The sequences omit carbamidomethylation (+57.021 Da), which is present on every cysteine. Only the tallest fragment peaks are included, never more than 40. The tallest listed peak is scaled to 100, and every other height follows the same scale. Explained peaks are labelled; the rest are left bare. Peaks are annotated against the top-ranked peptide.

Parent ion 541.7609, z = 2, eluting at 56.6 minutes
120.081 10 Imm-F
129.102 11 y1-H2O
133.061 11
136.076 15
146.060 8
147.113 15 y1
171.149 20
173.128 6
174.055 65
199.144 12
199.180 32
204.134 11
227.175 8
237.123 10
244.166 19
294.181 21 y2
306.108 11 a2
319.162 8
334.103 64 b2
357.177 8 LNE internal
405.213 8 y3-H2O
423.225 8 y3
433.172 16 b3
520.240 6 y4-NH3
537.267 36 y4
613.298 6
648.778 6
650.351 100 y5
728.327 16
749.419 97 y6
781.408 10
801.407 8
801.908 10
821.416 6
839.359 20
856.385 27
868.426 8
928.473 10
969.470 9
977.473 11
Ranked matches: {"DW(diox)VLNEFK": 0.90}
Formula: C50H71N11O16 | Calculated mass: 1081.5080 Da | Mass error: -0.7 ppm | Matched intensity: 52% | Cleavages seen: 6 of 7 | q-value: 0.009 | Source protein: Probable ATP-dependent RNA helicase DDX5 (DDX5, P17844) | Species: Homo sapiens | Measured neutral mass: 1081.507 Da | Order not shown by the fragments: D1-W2

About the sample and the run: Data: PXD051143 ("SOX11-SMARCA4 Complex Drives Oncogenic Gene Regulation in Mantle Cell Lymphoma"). Sample from Homo sapiens. Proteins were cut into peptides with trypsin. Acquired on Orbitrap Fusion Lumos with HCD.